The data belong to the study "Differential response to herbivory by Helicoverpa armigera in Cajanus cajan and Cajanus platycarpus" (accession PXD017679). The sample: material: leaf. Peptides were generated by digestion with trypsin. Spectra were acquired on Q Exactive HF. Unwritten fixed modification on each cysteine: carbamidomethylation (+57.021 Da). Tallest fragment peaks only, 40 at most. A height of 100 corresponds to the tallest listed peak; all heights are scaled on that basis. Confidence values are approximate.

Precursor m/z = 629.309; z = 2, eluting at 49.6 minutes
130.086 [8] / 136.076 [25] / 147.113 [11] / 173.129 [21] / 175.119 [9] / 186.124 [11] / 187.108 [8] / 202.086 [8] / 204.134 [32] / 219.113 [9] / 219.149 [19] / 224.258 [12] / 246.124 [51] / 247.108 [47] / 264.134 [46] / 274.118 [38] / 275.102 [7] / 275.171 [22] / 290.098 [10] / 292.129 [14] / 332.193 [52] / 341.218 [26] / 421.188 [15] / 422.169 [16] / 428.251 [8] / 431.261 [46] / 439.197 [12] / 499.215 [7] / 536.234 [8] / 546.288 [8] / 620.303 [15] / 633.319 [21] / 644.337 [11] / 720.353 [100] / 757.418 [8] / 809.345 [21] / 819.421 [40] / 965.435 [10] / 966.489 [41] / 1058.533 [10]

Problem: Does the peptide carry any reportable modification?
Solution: None to report.

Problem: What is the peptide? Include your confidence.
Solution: QYFVSSDVGAGK (secure)

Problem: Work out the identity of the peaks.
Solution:
* 130.086 = y1-NH3
* 136.076 = immonium Y
* 147.113 = y1
* 186.124 = y2-H2O
* 187.108 = y2-NH3
* 204.134 = y2
* 264.134 = a2
* 274.118 = b2-H2O
* 275.102 = b2-NH3
* 275.171 = y3
* 290.098 = internal-SSD
* 292.129 = b2
* 332.193 = y4
* 421.188 = b3-H2O
* 422.169 = b3-NH3
* 431.261 = y5
* 439.197 = b3
* 546.288 = y6
* 620.303 = precursor-H2O(2+)
* 633.319 = y7
* 720.353 = y8
* 809.345 = b7-H2O
* 819.421 = y9
* 965.435 = b9-H2O
* 966.489 = y10

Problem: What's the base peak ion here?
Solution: m/z 720.353 = y8; the last 8 residues (SSDVGAGK), charge 1+.

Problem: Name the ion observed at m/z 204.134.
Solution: mz=204.134; ion=y2; description=the last 2 residues (GK), charge 1+

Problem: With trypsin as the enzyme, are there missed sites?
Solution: No, none.